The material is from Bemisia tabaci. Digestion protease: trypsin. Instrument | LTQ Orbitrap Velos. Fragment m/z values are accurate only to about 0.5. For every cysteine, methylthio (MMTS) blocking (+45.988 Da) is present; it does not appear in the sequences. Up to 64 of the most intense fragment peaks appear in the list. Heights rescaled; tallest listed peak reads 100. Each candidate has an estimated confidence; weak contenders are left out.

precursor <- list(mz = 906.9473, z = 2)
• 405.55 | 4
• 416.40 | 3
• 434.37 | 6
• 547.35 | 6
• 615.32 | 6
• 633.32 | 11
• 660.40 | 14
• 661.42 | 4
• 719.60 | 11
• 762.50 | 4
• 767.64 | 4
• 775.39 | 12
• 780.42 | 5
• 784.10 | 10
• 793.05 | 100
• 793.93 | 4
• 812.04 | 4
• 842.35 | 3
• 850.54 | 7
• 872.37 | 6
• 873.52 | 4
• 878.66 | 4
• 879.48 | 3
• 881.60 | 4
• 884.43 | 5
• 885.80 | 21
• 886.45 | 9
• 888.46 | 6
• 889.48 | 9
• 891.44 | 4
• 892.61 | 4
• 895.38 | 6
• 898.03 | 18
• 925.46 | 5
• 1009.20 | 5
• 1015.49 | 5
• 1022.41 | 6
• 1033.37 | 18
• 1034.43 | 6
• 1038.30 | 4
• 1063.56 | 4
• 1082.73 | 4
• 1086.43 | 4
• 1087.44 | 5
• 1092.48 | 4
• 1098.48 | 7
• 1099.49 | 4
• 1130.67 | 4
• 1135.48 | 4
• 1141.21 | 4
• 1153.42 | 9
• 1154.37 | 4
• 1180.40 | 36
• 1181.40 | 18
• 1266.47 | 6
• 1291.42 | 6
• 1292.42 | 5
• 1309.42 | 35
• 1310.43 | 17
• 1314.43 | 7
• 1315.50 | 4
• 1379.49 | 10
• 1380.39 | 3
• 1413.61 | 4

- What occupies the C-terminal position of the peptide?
  K (lysine).

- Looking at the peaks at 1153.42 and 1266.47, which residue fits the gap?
  gap=113.05; residue=leucine or isoleucine (L/I); residue mass=113.08

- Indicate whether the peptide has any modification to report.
  No, none.

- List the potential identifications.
  1. LDFKEFEEDILGTEK (0.99)

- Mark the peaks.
  793.05 -> y13^2+, 1180.40 -> y10, 1309.42 -> y11, 1033.37 -> y9, 1181.40 -> y10 13C, 898.03 -> precursor-18^2+, 1310.43 -> y11 13C, 660.40 -> y6, 775.39 -> y7, 633.32 -> b5, 719.60 -> y12^2+, 1379.49 -> b11, 1153.42 -> b9, 886.45 -> y8-18, 615.32 -> b5-18, 1034.43 -> y9 13C, 1266.47 -> b10, 547.35 -> y5, 1291.42 -> y11-18, 1015.49 -> y9-18, 780.42 -> b6, 891.44 -> b7-18, 1038.30 -> b8, 1154.37 -> b9 13C, 661.42 -> y6 13C, 1135.48 -> b9-18, 1380.39 -> b11 13C

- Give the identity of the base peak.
  It is y13^2+ at m/z 793.05: the last 13 residues (FKEFEEDILGTEK), charge 2+.

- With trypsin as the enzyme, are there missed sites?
  Cleavage did not occur after K4; the total is 1.

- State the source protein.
  Uncharacterized protein (BEMITA_LOCUS1205, A0A9P0A0Q4), residues 57 to 71.

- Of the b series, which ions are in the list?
  b5, b6, b8, b9, b10 and b11.